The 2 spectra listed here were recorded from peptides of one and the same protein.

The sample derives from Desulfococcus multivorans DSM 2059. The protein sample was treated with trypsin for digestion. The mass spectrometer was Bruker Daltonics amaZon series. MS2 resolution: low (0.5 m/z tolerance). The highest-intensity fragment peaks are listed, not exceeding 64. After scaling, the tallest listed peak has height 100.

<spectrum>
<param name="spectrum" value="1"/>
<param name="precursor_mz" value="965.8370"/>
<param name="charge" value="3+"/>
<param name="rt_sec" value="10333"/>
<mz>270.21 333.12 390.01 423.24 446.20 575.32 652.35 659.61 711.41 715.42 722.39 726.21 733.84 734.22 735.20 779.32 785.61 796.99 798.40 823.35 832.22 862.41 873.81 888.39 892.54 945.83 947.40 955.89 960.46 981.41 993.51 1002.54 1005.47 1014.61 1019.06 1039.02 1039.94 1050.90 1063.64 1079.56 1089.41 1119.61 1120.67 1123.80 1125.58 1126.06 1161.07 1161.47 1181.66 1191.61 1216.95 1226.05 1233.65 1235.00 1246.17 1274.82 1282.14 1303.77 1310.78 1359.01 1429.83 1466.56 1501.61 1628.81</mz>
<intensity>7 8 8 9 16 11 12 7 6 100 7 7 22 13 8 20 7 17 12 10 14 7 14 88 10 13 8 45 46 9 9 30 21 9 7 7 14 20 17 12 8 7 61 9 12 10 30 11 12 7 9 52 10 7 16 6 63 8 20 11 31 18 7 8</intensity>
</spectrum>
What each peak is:
mz,ion
333.12,y2
390.01,y6^2+
446.20,y3
575.32,y4
652.35,b12^2+
715.42,y12^2+
722.39,y5
733.84,b13^2+
779.32,y6
796.99,y13^2+
823.35,b15-17^2+ or b15-18^2+
832.22,b15^2+
888.39,b16^2+
945.83,b17^2+
981.41,y16^2+
993.51,b18-18^2+
1002.54,b18^2+
1039.02,y17^2+
1120.67,y9
1125.58,y19^2+
1161.07,b21^2+
1226.05,b22^2+
1233.65,y10
1246.17,y21^2+
1282.14,b23^2+
1429.83,y12
1466.56,b13
Top candidate: MAAMNQGDDKLQYPVINNLGFEIWK [very high]

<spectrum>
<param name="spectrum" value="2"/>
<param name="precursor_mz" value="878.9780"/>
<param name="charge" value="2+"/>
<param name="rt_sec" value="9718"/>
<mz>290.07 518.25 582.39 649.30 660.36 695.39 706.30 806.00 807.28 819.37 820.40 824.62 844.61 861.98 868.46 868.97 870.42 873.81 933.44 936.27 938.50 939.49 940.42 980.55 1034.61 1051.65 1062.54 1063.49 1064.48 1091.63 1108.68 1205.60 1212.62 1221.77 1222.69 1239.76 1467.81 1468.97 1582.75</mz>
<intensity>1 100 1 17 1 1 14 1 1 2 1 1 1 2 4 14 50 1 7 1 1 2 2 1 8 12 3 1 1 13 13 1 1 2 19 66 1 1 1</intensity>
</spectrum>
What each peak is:
mz,ion
518.25,y4
582.39,b5
649.30,y5
706.30,y6
870.42,p-18^2+
933.44,y8
1034.61,b9-17
1051.65,b9
1062.54,y9
1063.49,y9 13C
1091.63,b10-17
1108.68,b10
1222.69,b11-17
1239.76,b11
1467.81,b13
1468.97,b13 13C
Top candidate: QINILLENLGMPMDR [very high]

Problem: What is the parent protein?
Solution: CO dehydrogenase/acetyl-CoA synthase delta subunit, TIM barrel (dsmv_0558, S7UU38).

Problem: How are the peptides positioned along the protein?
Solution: QINILLENLGMPMDR (190-204), MAAMNQGDDKLQYPVINNLGFEIWK (230-254).

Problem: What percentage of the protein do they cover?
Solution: 8% of the protein: 40 of 529 residues.